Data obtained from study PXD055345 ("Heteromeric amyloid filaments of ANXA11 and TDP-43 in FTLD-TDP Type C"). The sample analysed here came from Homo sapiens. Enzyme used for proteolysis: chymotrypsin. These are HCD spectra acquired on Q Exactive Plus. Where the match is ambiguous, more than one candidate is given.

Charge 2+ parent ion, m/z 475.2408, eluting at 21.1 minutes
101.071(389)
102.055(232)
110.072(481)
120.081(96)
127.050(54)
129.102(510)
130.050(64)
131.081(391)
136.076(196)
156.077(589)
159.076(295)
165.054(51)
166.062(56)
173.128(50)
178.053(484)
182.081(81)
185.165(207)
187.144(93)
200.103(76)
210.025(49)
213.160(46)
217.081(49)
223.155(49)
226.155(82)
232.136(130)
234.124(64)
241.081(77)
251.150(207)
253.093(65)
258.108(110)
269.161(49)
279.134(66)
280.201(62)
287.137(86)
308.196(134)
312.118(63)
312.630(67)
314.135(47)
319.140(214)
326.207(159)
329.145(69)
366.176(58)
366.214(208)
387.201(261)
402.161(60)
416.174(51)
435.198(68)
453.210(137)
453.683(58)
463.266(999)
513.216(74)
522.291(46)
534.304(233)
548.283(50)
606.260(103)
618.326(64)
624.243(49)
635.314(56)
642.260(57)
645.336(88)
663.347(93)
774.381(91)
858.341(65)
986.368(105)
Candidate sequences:
1) SAQEAPPIH, 0.99
Modified residues: none; Error: +0.6 ppm; Share of listed intensity explained: 56%; Cleavage: one end was not made by the enzyme
Peak assignments:
immonium Q: 101.071
immonium E: 102.055
immonium H: 110.072
a2: 131.081
y1: 156.077
b2: 159.076
internal-AQ: 200.103
y4++: 232.136
y2-H2O: 251.150
internal-QE: 258.108
y2: 269.161
b3: 287.137
internal-PPI: 308.196
internal-AQE: 329.145
y3: 366.214
y7-H2O++: 387.201
b4: 416.174
y4: 463.266
y5: 534.304
y6-H2O: 645.336
y6: 663.347
y7-NH3: 774.381